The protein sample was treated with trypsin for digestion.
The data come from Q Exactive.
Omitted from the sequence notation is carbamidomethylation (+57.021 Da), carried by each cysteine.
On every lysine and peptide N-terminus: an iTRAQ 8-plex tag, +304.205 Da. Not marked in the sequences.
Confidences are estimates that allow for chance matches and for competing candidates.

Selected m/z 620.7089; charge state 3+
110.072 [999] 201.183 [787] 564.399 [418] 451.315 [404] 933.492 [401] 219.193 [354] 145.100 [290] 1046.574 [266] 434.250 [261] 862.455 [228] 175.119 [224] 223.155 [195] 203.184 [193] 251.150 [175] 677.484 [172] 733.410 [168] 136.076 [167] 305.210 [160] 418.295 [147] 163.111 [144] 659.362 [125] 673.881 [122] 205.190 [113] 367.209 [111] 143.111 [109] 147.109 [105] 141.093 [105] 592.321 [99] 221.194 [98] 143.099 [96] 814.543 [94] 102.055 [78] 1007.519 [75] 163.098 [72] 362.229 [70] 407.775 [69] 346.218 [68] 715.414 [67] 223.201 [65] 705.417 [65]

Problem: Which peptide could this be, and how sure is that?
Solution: GSGNLEAIHIIK, probability 0.99

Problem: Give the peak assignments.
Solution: 102.055 (Imm-E); 110.072 (Imm-H); 223.155 (int IH-28); 251.150 (int IH); 305.210 (tag ion); 362.229 (b1); 407.775 (y4^2); 451.315 (y1); 564.399 (y2); 592.321 (b9^2); 677.484 (y3); 705.417 (a5); 733.410 (b5); 814.543 (y4); 862.455 (b6); 933.492 (b7); 1046.574 (b8)

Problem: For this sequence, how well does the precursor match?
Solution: Against the calculated m/z of 620.7103, the error is -2.2 ppm.

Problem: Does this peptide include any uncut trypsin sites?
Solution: Zero.